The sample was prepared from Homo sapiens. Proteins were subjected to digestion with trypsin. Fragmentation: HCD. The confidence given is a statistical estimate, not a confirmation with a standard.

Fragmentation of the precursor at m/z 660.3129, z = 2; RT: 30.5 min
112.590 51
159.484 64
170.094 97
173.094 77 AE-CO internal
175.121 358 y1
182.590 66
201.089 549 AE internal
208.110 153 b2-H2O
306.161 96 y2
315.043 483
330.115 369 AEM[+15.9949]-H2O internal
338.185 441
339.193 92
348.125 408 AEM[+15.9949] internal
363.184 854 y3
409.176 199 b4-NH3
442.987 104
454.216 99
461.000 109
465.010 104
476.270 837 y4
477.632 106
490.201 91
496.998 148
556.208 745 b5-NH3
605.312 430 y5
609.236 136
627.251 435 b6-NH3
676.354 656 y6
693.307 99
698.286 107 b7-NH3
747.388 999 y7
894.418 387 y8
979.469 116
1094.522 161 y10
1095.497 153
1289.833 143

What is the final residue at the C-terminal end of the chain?
Arginine (R).

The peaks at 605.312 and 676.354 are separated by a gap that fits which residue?
Gap: 71.042 | Match: alanine (A) | Residue mass: 71.037

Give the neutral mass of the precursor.
Neutral mass: 1318.611 Da; formula: (m/z − 1.00728) × 2.

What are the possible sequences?
QPAEM[+15.9949]AAELGMR [0.99]

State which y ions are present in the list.
y1, y2, y3, y4, y5, y6, y7, y8 and y10.